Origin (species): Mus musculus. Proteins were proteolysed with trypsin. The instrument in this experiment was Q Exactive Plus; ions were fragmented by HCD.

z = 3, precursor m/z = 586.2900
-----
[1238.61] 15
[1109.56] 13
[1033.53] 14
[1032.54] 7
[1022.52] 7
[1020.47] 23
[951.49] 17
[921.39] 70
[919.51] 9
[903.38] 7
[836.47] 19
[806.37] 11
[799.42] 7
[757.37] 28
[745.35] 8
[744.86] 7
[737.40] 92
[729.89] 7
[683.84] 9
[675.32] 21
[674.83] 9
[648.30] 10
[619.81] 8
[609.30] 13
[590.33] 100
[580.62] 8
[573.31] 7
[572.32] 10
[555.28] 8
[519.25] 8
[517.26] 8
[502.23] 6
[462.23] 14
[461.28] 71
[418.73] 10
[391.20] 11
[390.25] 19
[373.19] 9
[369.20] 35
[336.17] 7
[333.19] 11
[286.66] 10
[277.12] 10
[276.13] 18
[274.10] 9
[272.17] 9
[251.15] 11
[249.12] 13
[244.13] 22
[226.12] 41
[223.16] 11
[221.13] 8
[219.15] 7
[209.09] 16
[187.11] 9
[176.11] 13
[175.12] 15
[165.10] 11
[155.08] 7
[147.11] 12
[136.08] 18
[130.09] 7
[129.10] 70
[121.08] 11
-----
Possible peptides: {"DKFQESADVFEASRK": "99%"}
Chemical formula: C76H117N21O27; Share of listed intensity explained: 75%; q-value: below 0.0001; Protein match: Structural maintenance of chromosomes protein 1B (Smc1b, Q920F6); Protein positions: 1031-1045; Organism: Mus musculus; Precursor neutral mass: 1755.848 Da; Stretches of unproven order: D1-K2, S13-R14
Ions assigned:
mz,ion
590.33,y5
737.40,y6
461.28,y4
129.10,y1-H2O
921.39,b8
226.12,b2-H2O
369.20,y6++
757.37,y13++
1020.47,b9
244.13,b2
675.32,y12-NH3++
836.47,y7
390.25,y3
276.13,internal-FQ
951.49,y8
1238.61,y11
1109.56,y10
147.11,y1
806.37,b7
391.20,b3
648.30,b5
418.73,y7++
286.66,y5-H2O++
572.32,y5-H2O
683.84,y12++
674.83,y12-H2O++
274.10,internal-SAD
373.19,b3-H2O
555.28,y10++
519.25,b4
580.62,precursor-NH3+++
619.81,y11++
1022.52,y9
130.09,y1-NH3
903.38,b8-H2O
502.23,b4-NH3